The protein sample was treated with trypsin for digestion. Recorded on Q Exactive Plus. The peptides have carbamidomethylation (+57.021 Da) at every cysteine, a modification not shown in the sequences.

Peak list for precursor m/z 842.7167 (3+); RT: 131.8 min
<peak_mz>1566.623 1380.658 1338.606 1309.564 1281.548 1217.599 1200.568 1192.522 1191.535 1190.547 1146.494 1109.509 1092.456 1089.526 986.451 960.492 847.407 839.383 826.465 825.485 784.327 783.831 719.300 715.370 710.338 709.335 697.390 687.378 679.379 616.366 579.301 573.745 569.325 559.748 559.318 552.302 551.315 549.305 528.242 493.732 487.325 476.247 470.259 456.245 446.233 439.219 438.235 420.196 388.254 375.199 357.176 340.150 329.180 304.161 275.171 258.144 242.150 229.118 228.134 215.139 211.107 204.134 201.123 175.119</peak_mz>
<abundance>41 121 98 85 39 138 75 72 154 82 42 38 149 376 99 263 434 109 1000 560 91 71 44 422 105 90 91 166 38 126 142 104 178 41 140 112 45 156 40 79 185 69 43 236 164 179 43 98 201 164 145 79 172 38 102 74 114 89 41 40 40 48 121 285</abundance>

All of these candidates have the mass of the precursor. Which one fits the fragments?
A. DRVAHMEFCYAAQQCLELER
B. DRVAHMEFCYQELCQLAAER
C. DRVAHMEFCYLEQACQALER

Choice B (DRVAHMEFCYQELCQLAAER).

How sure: 99%
Peaks accounted for:
y1	175.119
y2	304.161
y3	375.199
b7++	420.196
y4	446.233
b8++	493.732
y5	559.318
b9++	573.745
b5	579.301
y6	687.378
b6	710.338
b11++	719.300
b12++	783.831
b12++ isotope	784.327
b7	839.383
y7	847.407
y8	960.492
b8	986.451
y9	1089.526
b9	1146.494
y10-NH3	1200.568
y10	1217.599
a10	1281.548
b10	1309.564
y11	1380.658
b12	1566.623